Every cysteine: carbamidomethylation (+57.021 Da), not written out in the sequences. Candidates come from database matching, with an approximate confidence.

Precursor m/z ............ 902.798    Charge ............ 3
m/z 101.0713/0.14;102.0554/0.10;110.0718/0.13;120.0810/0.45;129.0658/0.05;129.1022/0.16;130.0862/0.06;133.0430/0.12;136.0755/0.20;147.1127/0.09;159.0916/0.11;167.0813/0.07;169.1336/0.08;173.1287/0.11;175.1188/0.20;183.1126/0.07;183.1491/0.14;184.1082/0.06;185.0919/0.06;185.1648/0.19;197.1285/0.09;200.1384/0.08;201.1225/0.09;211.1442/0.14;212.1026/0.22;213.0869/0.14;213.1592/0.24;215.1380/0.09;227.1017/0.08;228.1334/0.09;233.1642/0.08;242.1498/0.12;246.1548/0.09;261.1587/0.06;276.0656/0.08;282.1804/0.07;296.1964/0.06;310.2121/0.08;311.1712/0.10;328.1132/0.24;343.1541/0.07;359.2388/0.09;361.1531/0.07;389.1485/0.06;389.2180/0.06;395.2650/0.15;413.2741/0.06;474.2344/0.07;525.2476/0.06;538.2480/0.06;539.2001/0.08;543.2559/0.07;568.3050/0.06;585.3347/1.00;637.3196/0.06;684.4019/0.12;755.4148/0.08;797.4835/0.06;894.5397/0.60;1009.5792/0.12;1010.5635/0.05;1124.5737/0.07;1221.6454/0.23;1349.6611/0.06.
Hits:
1. VLLSICSLLCDPNPDDPLVPEIAR | confident
Formula: C118H196N30O38S2 | Calculated mass: 2705.3768 Da | Matched intensity: 66% | Bonds covered: 10 of 23
Assigned peaks: Imm-E at 102.0554 | Imm-C(cam) at 133.0430 | int. VP-CO at 169.1336 | int. LS-CO at 173.1287 | y1 at 175.1188 | int. LS-H2O at 183.1126 | int. PL-CO at 183.1491 | int. PN-CO at 184.1082 | int. DP-CO at 185.0919 | a2 at 185.1648 | int. VP at 197.1285 | int. LS at 201.1225 | int. PL at 211.1442 | int. PN at 212.1026 | int. DP at 213.0869 | b2 at 213.1592 | int. PE at 227.1017 | y2 at 246.1548 | int. CD at 276.0656 | int. PLV at 310.2121 | int. PDD at 328.1132 | y3 at 359.2388 | int. SIC at 361.1531 | int. LCD at 389.1485 | b4-H2O at 395.2650 | b4 at 413.2741 | int. LSIC at 474.2344 | int. PDDPL at 538.2480 | y5-NH3 at 568.3050 | y5 at 585.3347 | int. PDDPLV at 637.3196 | y6 at 684.4019 | b7-H2O at 755.4148 | y7 at 797.4835 | y8 at 894.5397 | y11 at 1221.6454

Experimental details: The study covers Homo sapiens and Mus musculus. Sample conditions: strain: Pan02 (pancreatic cancer cell line); material: exosomes from cell culture supernatant; extract: sequential ultracentrifugation, tryptic digest. Digestion of the proteins employed trypsin. Fragment ions were generated by HCD.